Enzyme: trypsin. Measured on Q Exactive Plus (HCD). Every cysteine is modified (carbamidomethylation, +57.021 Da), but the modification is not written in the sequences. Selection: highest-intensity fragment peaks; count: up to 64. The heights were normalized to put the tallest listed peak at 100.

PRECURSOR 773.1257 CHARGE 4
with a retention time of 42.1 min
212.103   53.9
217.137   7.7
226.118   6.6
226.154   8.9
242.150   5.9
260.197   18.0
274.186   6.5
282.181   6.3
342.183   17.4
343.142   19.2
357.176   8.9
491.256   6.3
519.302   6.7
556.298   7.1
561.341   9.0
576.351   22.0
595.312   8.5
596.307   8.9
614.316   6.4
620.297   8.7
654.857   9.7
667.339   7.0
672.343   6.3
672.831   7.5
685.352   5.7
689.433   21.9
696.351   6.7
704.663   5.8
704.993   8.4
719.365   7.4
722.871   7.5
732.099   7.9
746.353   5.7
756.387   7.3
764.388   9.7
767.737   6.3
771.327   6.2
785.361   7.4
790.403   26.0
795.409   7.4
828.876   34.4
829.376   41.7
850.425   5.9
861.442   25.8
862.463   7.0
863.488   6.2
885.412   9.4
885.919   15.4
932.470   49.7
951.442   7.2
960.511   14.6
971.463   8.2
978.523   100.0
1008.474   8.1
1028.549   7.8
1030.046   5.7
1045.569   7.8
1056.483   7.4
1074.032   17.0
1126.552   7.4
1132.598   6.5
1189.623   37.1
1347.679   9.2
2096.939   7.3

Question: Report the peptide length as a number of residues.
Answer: The peptide has 28 residues.

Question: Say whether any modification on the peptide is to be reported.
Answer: Modifications to report: none.

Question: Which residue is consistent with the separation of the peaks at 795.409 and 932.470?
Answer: gap=137.061; residue=histidine (H); residue mass=137.059

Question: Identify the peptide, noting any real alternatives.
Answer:
1. KPGPPVLSSDPNMLSNEEAGHHFEQMLK, probability 99%

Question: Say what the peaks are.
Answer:
m/z 212.103: int PN
m/z 226.154: b2
m/z 260.197: y2
m/z 343.142: int PNM
m/z 357.176: y8³⁺
m/z 519.302: y4
m/z 561.341: int PGPPVL
m/z 576.351: b6
m/z 595.312: b12²⁺
m/z 689.433: b7
m/z 704.663: y18³⁺
m/z 704.993: y18³⁺ M+1
m/z 785.361: y13²⁺
m/z 795.409: y6
m/z 828.876: y14²⁺
m/z 829.376: y14²⁺ M+1
m/z 863.488: b9
m/z 885.412: y15²⁺
m/z 885.919: y15²⁺ M+1
m/z 932.470: y7
m/z 960.511: b10-H2O
m/z 978.523: b10
m/z 1056.483: y18²⁺
m/z 1126.552: y9
m/z 1189.623: b12

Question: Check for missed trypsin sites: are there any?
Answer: Missed cleavages: none.

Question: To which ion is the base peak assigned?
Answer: That peak, m/z 978.523, is b10: the first 10 residues (KPGPPVLSSD), charge 1+.

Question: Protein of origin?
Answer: Nuclear pore complex protein Nup155 (NUP155, O75694), residues 998 to 1025.